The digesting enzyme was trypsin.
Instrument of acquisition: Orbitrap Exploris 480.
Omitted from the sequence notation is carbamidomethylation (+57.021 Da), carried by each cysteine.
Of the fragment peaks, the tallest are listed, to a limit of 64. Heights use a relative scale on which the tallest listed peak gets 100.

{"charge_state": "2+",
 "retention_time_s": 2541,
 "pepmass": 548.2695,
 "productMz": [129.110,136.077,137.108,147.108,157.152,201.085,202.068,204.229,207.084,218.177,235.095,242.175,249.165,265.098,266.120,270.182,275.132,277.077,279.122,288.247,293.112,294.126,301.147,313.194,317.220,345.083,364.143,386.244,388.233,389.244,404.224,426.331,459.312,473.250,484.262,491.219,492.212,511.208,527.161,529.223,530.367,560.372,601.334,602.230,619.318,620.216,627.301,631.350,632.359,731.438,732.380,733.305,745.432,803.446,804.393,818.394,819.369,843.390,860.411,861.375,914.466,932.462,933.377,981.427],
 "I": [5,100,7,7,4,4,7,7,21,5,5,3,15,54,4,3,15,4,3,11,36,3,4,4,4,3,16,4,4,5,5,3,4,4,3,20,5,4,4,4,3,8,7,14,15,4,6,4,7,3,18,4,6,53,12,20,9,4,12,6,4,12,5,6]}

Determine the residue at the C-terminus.
Lysine (K).

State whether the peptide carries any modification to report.
None.

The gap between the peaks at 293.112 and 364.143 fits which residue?
Peak-to-peak difference 71.031; matches alanine (A), residue mass 71.037.

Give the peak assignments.
y1 +K at 147.108, y4 +EAG at 404.224, y6 +QS at 619.318, y7 +L at 732.380, y8 +A at 803.446, y9 +E at 932.462, b2 +YE at 293.112, b3 +A at 364.143, y5-H2O at 473.250, y6-H2O++ at 301.147, y9-H2O at 914.466, int. EA at 201.085, imm Y at 136.077

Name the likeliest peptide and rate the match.
YEALQSEAGK
Estimated probability: 0.99
Close rivals: nothing close

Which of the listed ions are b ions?
b2 and b3.

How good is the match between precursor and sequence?
Expected m/z 548.2695; deviation 0.0 ppm.

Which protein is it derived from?
Uncharacterized protein (LOC101268377, A0A3Q7FRI6), residues 94 to 103.

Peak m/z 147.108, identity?
The ion observed at m/z 147.108 is y1. It represents the last residue (K), charge 1+.